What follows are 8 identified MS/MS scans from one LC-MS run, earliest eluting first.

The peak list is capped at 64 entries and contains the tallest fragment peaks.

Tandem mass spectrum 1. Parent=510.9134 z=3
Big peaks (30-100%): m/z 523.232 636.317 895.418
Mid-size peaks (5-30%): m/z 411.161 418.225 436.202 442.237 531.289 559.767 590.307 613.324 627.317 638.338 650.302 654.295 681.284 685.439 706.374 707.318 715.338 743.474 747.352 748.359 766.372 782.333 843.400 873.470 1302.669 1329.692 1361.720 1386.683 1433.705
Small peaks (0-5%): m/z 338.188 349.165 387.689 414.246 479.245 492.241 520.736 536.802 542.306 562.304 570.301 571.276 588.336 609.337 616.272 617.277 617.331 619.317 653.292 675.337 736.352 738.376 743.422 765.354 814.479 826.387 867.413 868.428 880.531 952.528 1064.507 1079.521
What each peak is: y(2) = 349.165, internal TDHG = 411.161, y(3) = 436.202, y(4) = 523.232, b(6)-H2O = 619.317, y(5) = 636.317, a(7) = 738.376, y(6)-H2O = 747.352, b(7)-H2O = 748.359, y(6) = 765.354, b(7) = 766.372, b(8) = 895.418, y(9) = 1064.507
Top candidate: LTDHGLEEISSC(+71.04)R
Confidence: 98%

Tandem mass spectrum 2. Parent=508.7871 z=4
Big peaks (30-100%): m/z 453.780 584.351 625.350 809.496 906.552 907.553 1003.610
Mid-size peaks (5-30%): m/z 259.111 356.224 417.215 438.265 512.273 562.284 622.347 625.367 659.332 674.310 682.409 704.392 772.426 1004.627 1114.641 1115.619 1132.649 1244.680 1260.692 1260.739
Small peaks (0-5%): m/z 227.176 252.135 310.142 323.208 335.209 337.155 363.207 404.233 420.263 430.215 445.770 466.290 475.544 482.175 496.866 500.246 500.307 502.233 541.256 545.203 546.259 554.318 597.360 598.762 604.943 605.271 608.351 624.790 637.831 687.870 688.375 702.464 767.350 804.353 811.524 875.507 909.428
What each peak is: b(2) = 227.176, internal PPK = 323.208, y(9)^3+ = 335.209, b(3) = 356.224, internal PTAF = 417.215, internal PPPK = 420.263, y(8)^2+ = 453.780, internal FQEP = 502.233, b(5) = 554.318, y(5) = 584.351, a(6) = 597.360, y(11)-NH3^2+ = 622.347, b(6) = 625.350, y(12)^2+ = 704.392, b(7) = 772.426, y(7) = 809.496, y(8) = 906.552, y(9) = 1003.610, y(10)-H2O = 1114.641, y(10)-NH3 = 1115.619, y(10) = 1132.649, y(11) = 1260.692
Top candidate: ILEPTAFQEPPPKPSRPK
Confidence: 99%

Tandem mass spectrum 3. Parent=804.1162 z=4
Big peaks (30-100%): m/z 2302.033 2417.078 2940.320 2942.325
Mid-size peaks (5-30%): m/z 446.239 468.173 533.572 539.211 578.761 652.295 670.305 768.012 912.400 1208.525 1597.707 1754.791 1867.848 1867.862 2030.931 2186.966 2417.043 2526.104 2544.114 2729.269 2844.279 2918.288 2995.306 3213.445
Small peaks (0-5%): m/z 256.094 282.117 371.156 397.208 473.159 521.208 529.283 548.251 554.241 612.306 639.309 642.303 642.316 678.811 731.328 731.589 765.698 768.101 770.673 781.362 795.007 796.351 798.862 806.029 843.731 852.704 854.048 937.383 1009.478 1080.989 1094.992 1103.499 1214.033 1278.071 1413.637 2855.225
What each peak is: b(3)-H2O = 256.094, b(4) = 371.156, internal PDAL = 397.208, b(5)-H2O = 468.173, b(6)-H2O = 539.211, internal PC(+71.04)YI = 548.251, internal PDALQN = 639.309, b(7)-H2O = 652.295, b(7) = 670.305, y(20)^3+ = 768.012, y(14)^2+ = 798.862, y(21)^3+ = 806.029, b(9) = 912.400, y(21)^2+ = 1208.525, y(25)-NH3^2+ = 1413.637, b(16) = 1754.791, y(17) = 1867.862, y(18) = 2030.931, y(19)-H2O = 2186.966, y(20) = 2302.033, y(22)-H2O = 2526.104, y(22) = 2544.114, y(26) = 2940.320, parent = 3213.445
Top candidate: EGSPDALQNPC(+71.04)YIGTHGC(+71.04)DTNAAC(+71.04)RPGPR
Confidence: 90%

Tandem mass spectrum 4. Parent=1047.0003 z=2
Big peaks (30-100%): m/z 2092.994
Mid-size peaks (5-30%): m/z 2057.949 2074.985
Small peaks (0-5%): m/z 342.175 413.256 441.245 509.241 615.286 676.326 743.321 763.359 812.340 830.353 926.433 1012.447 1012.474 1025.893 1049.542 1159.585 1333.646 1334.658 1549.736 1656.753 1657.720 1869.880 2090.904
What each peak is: y(6) = 676.326, b(8)-NH3 = 743.321, y(7) = 763.359, b(9)-NH3 = 830.353, y(11) = 1159.585, y(13) = 1333.646, y(13) M+1 = 1334.658, y(15) = 1549.736, parent = 2092.994
Top candidate: QGTGSLSESSIPSVSDTSTPR
Confidence: 90%

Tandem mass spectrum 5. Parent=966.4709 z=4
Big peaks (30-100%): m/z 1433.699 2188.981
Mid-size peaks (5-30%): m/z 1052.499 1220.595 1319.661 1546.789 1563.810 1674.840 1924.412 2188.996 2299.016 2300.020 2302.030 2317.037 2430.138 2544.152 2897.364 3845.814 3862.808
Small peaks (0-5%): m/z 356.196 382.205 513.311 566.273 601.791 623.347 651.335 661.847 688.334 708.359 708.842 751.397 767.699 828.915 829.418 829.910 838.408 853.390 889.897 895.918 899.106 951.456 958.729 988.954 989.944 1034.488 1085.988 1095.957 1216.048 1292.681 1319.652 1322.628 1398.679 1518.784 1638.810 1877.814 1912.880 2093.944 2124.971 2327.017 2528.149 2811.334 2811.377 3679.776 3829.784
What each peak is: internal NIQ = 356.196, b(12)-H2O^2+ = 566.273, b(13)-H2O^2+ = 601.791, internal PAVNIQ = 623.347, b(14)-H2O^2+ = 651.335, y(13)^2+ = 688.334, b(15)-H2O^2+ = 708.359, b(15)-NH3^2+ = 708.842, b(17)-H2O^2+ = 828.915, b(17)-NH3^2+ = 829.418, y(9) = 853.390, y(17)^2+ = 895.918, b(10) = 951.456, y(19)^2+ = 988.954, b(11)-H2O = 1034.488, b(11) = 1052.499, y(21)-H2O^2+ = 1085.988, b(13) = 1220.595, b(14) = 1319.661, b(15) = 1433.699, a(16) = 1518.784, b(16) = 1546.789, b(17) = 1674.840, y(18) = 1877.814, y(21) = 2188.981, y(22)-H2O = 2299.016, y(22)-NH3 = 2300.020, y(22) = 2317.037, y(23) = 2430.138, y(24) = 2544.152, b(27) = 2811.334, parent = 3862.808
Top candidate: SPSPTVHASSTPAVNIQPDVSGGWDWHAKPGGFGM(+15.99)GSK
Confidence: 90%

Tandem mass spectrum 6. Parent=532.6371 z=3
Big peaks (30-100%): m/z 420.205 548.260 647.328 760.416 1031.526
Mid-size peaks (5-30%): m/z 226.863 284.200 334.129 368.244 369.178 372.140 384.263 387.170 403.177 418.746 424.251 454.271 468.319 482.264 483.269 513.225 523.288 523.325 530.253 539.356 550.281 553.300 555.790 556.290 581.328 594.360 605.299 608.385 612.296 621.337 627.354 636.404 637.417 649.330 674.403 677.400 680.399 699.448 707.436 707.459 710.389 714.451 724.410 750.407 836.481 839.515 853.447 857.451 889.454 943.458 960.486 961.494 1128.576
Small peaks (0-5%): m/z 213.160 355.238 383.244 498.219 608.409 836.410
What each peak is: b(2) = 213.160, b(3) = 284.200, b(4) = 355.238, internal PAAE = 369.178, y(3)-NH3 = 403.177, y(3) = 420.205, b(5) = 468.319, y(4)-H2O = 530.253, y(4) = 548.260, y(10)-H2O^2+ = 555.790, y(10)-NH3^2+ = 556.290, internal PAAELV = 581.328, a(7) = 608.409, y(11)^2+ = 621.337, b(7) = 636.404, y(5) = 647.328, b(8) = 707.436, y(6) = 760.416, b(9) = 836.481, y(7) = 889.454, y(8)-NH3 = 943.458, y(8) = 960.486, y(9) = 1031.526, y(10) = 1128.576
Top candidate: VLAALPAAELVQAC(+71.04)R
Confidence: 99%

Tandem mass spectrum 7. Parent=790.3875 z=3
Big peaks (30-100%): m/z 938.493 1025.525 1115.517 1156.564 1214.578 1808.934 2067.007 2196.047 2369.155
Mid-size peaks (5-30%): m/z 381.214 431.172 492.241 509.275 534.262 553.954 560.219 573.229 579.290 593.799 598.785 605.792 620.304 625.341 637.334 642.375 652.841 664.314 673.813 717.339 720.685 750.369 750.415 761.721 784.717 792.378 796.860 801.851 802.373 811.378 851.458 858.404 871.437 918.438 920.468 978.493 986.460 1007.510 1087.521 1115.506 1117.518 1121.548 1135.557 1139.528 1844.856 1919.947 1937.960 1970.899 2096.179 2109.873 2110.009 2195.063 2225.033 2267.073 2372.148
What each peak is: y(3) = 381.214, y(4)-NH3 = 492.241, y(4) = 509.275, y(5)-NH3 = 620.304, b(5) = 625.341, y(5) = 637.334, y(6) = 750.415, b(15)-NH3^2+ = 801.851, y(7) = 851.458, y(8)-H2O = 920.468, y(8) = 938.493, b(18)-NH3^2+ = 986.460, y(9)-H2O = 1007.510, y(9) = 1025.525, b(18)-H2O = 1970.899
Top candidate: (-17.03)-QRFPLGGDDEVM(+15.99)SSTLQQFSK
Confidence: 90%
Further peaks fit a co-eluting peptide: TAEEEPVITHGFTMTTEISFK (3+, m/z 790.05): b(5) = 560.219, y(16) = 1808.934, y(17) = 1937.960, y(18) = 2067.007, y(19) = 2196.047

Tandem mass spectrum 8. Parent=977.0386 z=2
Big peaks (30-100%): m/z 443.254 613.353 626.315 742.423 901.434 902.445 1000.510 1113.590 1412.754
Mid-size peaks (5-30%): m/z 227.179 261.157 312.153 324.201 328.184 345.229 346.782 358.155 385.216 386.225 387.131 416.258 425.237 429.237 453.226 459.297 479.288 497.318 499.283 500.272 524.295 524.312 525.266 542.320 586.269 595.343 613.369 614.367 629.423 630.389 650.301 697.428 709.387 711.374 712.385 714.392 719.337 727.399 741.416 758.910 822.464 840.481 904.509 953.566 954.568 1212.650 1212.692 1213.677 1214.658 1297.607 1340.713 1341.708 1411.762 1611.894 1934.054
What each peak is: b(2) = 227.179, y(2) = 261.157, b(4)-H2O = 425.237, internal IDTV = 429.237, b(4) = 443.254, internal VIVF = 459.297, b(5)-H2O = 524.312, y(4) = 525.266, b(5) = 542.320, b(6)-H2O = 595.343, b(6) = 613.353, y(5) = 626.315, b(7) = 741.416, b(8)-H2O = 822.464, b(8) = 840.481, y(7) = 901.434, b(9) = 953.566, y(8) = 1000.510, y(9) = 1113.590, y(10) = 1212.650, y(11) = 1340.713, y(11) M+1 = 1341.708, y(12) = 1411.762, y(14) = 1611.894
Top candidate: IIDTVAQVIVFQTYTNK
Confidence: 99%

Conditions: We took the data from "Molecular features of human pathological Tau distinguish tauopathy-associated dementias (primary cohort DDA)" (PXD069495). Taxonomy: Homo sapiens. Conditions of this sample: material: cerebral cortex; clinical group: chronic traumatic encephalopathy; extract: sarkosyl-insoluble fraction. For digestion, trypsin was used. Instrument of acquisition: timsTOF Pro.